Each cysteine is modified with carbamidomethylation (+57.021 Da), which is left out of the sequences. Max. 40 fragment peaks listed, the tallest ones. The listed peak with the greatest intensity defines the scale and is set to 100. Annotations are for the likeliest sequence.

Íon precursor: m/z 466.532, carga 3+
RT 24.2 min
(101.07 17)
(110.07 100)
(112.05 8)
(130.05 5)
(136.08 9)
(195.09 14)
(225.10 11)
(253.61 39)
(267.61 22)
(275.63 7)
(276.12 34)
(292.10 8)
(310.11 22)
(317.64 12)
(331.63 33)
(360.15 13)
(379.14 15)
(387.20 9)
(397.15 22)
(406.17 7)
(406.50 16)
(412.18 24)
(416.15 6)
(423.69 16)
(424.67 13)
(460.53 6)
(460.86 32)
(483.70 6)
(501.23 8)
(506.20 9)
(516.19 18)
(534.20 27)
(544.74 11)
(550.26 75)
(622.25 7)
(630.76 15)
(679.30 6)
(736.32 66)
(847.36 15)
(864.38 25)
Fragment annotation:
y4 550.26
y4^2+ 275.63
y5 +E 679.30
y6 +G 736.32
y7 +Q 864.38
y8^2+ +H 501.23
y9^2+ +S 544.74
y11^2+ +GN[Deamidated] 630.76
b2 +HG 195.09
b3 +N[Deamidated] 310.11
b4 +S 397.15
b5 +H 534.20
b5^2+ 267.61
b6^2+ +Q 331.63
b7^2+ +G 360.15
b8^2+ +E 424.67
y7-NH3 847.36
y7-H2O^2+ 423.69
y11-NH3^2+ 622.25
b3-H2O 292.10
b4-H2O 379.14
b5-H2O 516.19
b8-NH3^2+ 416.15
precursor-H2O^3+ 460.53
precursor-NH3^3+ 460.86
internal-SH 225.10
Imm-Q 101.07
Imm-H 110.07
Imm-Y 136.08
Candidate: HGN[Deamidated]SHQGEPRDY
Probability: 0.99
Calculated mass: 1396.5756 Da | Matched intensity: 79% | Source protein: Keratin, type I cytoskeletal 10 (KRT10, P13645) | Taxon: Homo sapiens | Precursor neutral mass: 1396.574 Da

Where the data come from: Biological source: Homo sapiens. Sample details: material: colorectal tissue, microdissected cells (FFPE); clinical group: normal mucosa. Method used for fragmentation: HCD.